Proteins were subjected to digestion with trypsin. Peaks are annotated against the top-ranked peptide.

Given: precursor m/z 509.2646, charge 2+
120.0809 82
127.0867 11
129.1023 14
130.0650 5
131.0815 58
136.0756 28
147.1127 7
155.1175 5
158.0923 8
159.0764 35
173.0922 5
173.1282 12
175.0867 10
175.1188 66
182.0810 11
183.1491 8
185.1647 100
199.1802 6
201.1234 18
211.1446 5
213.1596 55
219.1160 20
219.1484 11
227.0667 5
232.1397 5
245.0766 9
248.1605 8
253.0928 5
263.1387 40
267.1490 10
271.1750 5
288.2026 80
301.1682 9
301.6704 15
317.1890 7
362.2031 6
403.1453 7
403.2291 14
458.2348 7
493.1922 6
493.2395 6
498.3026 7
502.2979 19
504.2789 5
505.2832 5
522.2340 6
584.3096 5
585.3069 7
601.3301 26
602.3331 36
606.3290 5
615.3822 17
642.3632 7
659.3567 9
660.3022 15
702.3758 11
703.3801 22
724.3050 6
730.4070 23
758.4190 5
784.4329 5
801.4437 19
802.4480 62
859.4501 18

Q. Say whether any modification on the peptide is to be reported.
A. No, there is none to report.

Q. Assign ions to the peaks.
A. 131.08: a2, 158.09: y1-NH3, 159.08: b2, 175.12: y1, 271.18: y2-NH3, 288.20: y2, 403.15: b4, 403.23: y3, 502.30: y4, 615.38: y5, 730.41: y6, 859.45: y7

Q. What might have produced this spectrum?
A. SAEDIVDLR (prob. 99%)

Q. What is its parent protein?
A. Pyruvate kinase (pyk, A0A918PZ02, Echinicola pacifica), residues 200 to 208.

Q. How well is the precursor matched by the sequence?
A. The expected m/z is 509.2642, making the error +0.8 ppm.

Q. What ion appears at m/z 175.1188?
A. The identity of the m/z 175.1188 peak is y1: the last residue (R), charge 1+.